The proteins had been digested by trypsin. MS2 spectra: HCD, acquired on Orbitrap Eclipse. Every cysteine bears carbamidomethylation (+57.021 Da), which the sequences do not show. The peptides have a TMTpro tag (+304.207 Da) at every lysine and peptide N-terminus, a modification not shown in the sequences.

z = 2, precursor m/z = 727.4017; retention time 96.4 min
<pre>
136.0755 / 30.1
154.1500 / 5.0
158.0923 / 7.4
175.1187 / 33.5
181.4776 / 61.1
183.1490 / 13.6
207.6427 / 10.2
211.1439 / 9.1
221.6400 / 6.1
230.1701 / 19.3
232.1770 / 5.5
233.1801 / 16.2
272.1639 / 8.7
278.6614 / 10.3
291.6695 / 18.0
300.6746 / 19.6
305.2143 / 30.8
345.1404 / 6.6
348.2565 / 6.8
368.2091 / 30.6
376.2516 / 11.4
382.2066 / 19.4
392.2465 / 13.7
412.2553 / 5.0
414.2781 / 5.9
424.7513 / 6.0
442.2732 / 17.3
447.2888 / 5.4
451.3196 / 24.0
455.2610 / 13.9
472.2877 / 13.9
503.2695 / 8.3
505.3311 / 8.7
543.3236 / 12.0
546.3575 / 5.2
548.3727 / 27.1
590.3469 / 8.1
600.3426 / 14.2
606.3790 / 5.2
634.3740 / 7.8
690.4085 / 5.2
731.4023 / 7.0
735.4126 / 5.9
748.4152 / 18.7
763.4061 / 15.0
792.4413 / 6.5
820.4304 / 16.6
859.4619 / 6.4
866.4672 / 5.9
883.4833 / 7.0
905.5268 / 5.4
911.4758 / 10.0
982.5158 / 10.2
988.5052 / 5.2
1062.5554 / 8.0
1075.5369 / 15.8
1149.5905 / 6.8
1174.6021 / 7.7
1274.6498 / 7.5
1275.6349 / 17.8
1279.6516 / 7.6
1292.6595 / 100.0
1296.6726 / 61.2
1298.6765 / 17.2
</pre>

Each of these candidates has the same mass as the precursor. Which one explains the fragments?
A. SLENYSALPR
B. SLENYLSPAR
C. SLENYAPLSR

C (SLENYAPLSR). Matched b and y fragment ions: 10 for A, 10 for B and 12 for C.

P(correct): 99%
Ion assignments: 175.1187 y1, 472.2877 y4, 543.3236 y5, 272.1639 y5++, 820.4304 y7, 1062.5554 y9, 392.2465 b1, 505.3311 b2, 634.3740 b3, 748.4152 b4, 911.4758 b5, 982.5158 b6, 158.0923 y1-NH3, 455.2610 y4-NH3, 606.3790 a3, 883.4833 a5, 136.0755 imm(Y), 305.2143 intact tag